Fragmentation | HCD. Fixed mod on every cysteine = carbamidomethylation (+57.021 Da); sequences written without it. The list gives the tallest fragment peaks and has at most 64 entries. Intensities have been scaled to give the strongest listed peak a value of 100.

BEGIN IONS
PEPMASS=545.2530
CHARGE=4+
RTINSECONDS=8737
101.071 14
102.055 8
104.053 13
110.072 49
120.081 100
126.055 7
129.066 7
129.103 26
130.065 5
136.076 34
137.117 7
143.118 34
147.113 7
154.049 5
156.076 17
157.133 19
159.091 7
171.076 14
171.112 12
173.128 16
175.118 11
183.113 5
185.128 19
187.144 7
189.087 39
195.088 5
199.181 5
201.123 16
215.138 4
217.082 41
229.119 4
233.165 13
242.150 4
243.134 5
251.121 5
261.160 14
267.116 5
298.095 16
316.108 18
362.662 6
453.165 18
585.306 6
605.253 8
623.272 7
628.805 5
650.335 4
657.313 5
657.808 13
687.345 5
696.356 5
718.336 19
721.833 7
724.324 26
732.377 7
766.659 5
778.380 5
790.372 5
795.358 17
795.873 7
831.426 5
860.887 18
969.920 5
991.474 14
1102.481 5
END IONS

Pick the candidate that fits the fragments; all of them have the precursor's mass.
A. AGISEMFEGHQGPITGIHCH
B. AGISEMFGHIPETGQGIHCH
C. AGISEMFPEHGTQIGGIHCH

A; AGISEMFEGHQGPITGIHCH. Matched b and y fragment ions: 14 for A, 10 for B and 10 for C.

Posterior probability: 0.99
Peak labels: 101.071 [a2] | 102.055 [immonium E] | 104.053 [immonium M] | 110.072 [immonium H] | 120.081 [immonium F] | 129.066 [b2] | 143.118 [internal-GI-CO] | 156.076 [y1] | 171.112 [internal-GI] | 173.128 [internal-IS-CO] | 183.113 [internal-IS-H2O] | 187.144 [internal-IT-CO] | 189.087 [internal-SE-CO] | 195.088 [internal-GH] | 201.123 [internal-IS] | 215.138 [internal-IT] | 217.082 [internal-SE] | 242.150 [b3] | 298.095 [y2-H2O] | 316.108 [y2] | 362.662 [y6^2+] | 453.165 [y3] | 623.272 [y5] | 628.805 [y11^2+] | 657.313 [y12^2+] | 721.833 [y13^2+] | 724.324 [y6] | 795.358 [y14^2+] | 860.887 [y15^2+] | 991.474 [y9]